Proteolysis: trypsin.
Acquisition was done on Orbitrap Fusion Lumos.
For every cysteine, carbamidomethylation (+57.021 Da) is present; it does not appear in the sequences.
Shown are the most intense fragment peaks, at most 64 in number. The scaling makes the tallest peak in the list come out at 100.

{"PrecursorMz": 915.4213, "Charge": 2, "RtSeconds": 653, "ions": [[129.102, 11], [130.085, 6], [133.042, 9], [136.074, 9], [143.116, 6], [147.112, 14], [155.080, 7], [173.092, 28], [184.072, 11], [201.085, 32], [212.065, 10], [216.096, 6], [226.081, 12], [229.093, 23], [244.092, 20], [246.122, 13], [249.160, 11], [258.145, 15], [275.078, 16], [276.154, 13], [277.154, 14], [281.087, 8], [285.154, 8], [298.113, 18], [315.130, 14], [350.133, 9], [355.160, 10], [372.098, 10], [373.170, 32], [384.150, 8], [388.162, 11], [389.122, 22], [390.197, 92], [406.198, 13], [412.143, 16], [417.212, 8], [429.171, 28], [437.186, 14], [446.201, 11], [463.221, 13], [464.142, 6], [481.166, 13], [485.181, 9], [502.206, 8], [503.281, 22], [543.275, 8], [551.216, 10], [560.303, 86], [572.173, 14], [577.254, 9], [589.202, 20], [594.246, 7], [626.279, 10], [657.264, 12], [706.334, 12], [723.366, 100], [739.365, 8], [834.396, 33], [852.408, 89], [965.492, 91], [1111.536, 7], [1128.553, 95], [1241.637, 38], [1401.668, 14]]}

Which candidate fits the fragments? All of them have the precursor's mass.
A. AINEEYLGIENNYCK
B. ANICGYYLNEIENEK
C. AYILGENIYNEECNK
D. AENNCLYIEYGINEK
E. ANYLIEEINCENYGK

Answer: D (AENNCLYIEYGINEK). Totals of matched b and y ions: 1 for A, 3 for B, 1 for C, 15 for D and 1 for E.

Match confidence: 99%
Interpreted peaks: {"147.11": "y1", "276.15": "y2", "390.20": "y3", "503.28": "y4", "560.30": "y5", "723.37": "y6", "852.41": "y7", "965.49": "y8", "1128.55": "y9", "1241.64": "y10", "1401.67": "y11", "201.09": "b2", "315.13": "b3", "429.17": "b4", "589.20": "b5", "129.10": "y1-H2O", "130.09": "y1-NH3", "258.15": "y2-H2O", "373.17": "y3-NH3", "543.28": "y5-NH3", "706.33": "y6-NH3", "834.40": "y7-H2O", "1111.54": "y9-NH3", "412.14": "b4-NH3", "572.17": "b5-NH3", "173.09": "a2", "216.10": "internal EN-CO", "226.08": "internal EN-H2O", "229.09": "internal NN", "244.09": "internal EN", "249.16": "internal LY-CO", "275.08": "internal NC", "277.15": "internal LY", "285.15": "internal GIN", "350.13": "internal EYG", "388.16": "internal NCL", "389.12": "internal NNC", "406.20": "internal YIE", "437.19": "internal CLY", "463.22": "internal IEYG", "502.21": "internal NNCL", "133.04": "imm C(cam)", "136.07": "imm Y"}